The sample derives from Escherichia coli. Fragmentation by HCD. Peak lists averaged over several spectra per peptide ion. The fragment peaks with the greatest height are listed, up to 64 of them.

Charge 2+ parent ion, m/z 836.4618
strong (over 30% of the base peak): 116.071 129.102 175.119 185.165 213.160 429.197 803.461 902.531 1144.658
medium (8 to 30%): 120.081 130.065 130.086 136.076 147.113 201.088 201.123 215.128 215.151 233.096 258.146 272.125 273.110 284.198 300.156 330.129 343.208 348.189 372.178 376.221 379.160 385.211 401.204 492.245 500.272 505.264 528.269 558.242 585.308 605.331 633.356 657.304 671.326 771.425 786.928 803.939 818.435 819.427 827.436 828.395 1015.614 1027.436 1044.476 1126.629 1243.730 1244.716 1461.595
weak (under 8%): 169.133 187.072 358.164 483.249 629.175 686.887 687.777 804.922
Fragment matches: 147.113 y1 +K, 376.221 y3 +TQ, 505.264 y4 +E, 633.356 y5 +K, 803.461 y7 +GI, 902.531 y8 +V, 1015.614 y9 +I, 1144.658 y10 +E, 1243.730 y11 +V, 686.887 y12(2+) +E, 786.928 y14(2+) +GE[Methyl], 300.156 b3 +VGE[Methyl], 429.197 b4 +E, 528.269 b5 +V, 657.304 b6 +E, 130.086 y1-17, 258.146 y2-17, 129.102 a2, 401.204 a4, 500.272 a5, 330.129 internal GE[Methyl]E, 358.164 internal EVE, 372.178 internal E[Methyl]EV, 1244.716 y11 M+1
Top candidate: VGE[Methyl]EVEIVGIKETQK [98%]
Mods: methylation on E3 | Calculated mass: 1670.9091 Da | Share of listed intensity explained: 43%